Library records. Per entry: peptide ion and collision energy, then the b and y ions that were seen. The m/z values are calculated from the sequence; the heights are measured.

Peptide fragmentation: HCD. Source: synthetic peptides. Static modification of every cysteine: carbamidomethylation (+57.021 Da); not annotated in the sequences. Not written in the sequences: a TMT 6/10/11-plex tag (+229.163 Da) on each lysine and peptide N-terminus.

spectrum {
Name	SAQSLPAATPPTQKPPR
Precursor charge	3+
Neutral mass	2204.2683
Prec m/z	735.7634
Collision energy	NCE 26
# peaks
369.2245  11% y3, 575.3507  100% y8^2, 603.3300  11% b4
625.8746  11% y9^2, 716.4140  47% b5, 745.4380  26% y12^2
919.0328  11% b14^2, 955.5410  11% b8, 1052.6414  11% y7
1056.5887  26% b9, 1149.6942  32% y8
}

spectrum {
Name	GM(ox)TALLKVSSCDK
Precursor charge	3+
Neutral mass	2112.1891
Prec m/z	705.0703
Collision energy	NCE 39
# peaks
287.1917  19% b1, 376.2757  100% y1, 434.2271  4% b2
491.3027  10% y2, 535.2748  3% b3, 595.3726  9% b7^2
606.3119  5% b4, 641.3655  15% y7^2, 644.9068  3% b8^2
651.3333  10% y3, 688.4228  3% b9^2, 697.9075  11% y8^2
719.3959  5% b5, 738.3654  16% y4, 754.4495  7% y9^2
789.9681  56% y10^2, 825.3974  35% y5, 832.4800  5% b6
840.4919  11% y11^2, 869.4676  6% b12^2, 924.4658  19% y6
1281.7236  3% y7, 1394.8077  2% y8
}

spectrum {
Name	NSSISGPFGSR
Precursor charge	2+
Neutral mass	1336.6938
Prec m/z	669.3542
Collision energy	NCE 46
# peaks
175.1190  69% y1, 262.1510  11% y2, 319.1725  16% y3
344.2131  40% b1, 431.2452  38% b2, 466.2408  5% y4
518.2772  100% b3, 563.2936  14% y5, 620.3151  16% y6
631.3613  31% b4, 707.3471  17% y7, 718.3933  32% b5
775.4147  55% b6, 820.4312  8% y8, 907.4632  8% y9
994.4952  9% y10
}

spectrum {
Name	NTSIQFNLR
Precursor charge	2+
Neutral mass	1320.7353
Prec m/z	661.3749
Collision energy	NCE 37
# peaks
175.1190  100% y1, 288.2030  74% y2, 344.2131  12% b1
402.2459  3% y3, 445.2608  7% b2, 532.2928  28% b3
549.3143  40% y4, 645.3769  26% b4, 677.3729  8% y5
773.4355  35% b5, 790.4570  5% y6, 877.4890  11% y7
920.5039  12% b6, 978.5367  14% y8, 1034.5469  21% b7
}